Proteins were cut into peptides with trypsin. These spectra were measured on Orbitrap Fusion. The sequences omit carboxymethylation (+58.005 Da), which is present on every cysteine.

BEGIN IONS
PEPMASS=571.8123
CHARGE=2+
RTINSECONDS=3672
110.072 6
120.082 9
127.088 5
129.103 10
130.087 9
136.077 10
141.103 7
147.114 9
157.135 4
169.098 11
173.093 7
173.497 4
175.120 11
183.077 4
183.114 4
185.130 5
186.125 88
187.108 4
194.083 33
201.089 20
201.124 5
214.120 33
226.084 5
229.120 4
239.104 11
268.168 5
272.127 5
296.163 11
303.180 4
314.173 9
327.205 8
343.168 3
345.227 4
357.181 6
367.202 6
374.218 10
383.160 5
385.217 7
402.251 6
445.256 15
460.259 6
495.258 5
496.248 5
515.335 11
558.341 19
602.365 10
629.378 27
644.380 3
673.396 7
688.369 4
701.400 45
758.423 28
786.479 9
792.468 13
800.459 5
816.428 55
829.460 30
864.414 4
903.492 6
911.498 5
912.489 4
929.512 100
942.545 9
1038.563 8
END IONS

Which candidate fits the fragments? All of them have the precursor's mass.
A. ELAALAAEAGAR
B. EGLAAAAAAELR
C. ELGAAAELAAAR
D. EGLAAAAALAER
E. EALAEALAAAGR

Candidate E.

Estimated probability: 0.99
Peak assignments:
| m/z | ion |
|---|---|
| 214.120 | AAA internal |
| 829.460 | y9 |
| 758.423 | y8 |
| 629.378 | y7 |
| 201.089 | b2 |
| 558.341 | y6 |
| 445.256 | y5 |
| 296.163 | b3-H2O |
| 175.120 | y1 |
| 374.218 | y4 |
| 314.173 | b3 |
| 942.545 | y10 |
| 327.205 | ALAA internal |
| 173.093 | a2 |
| 367.202 | b4-H2O |
| 911.498 | b10 |
| 496.248 | b5-H2O |
| 272.127 | AEA internal |
| 303.180 | y3 |
| 183.077 | b2-H2O |